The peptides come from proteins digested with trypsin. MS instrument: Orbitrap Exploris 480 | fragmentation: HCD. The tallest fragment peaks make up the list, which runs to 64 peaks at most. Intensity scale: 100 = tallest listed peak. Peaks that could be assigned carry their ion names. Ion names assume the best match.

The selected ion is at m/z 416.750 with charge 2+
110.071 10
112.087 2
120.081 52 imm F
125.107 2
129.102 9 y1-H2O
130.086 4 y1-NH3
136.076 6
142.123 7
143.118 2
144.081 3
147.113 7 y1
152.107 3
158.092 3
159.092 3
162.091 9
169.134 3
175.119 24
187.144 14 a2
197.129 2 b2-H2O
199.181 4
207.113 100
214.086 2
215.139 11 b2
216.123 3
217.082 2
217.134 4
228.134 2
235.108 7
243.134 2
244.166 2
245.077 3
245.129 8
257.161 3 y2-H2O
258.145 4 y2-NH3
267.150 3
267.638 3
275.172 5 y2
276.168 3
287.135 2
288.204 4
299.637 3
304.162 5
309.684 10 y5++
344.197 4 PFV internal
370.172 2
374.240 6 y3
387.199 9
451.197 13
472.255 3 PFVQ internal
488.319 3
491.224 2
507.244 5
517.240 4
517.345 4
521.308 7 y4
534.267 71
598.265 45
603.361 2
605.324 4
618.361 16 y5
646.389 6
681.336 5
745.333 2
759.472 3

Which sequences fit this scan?
LTPFVQK
Probability: 0.99
Also possible: none close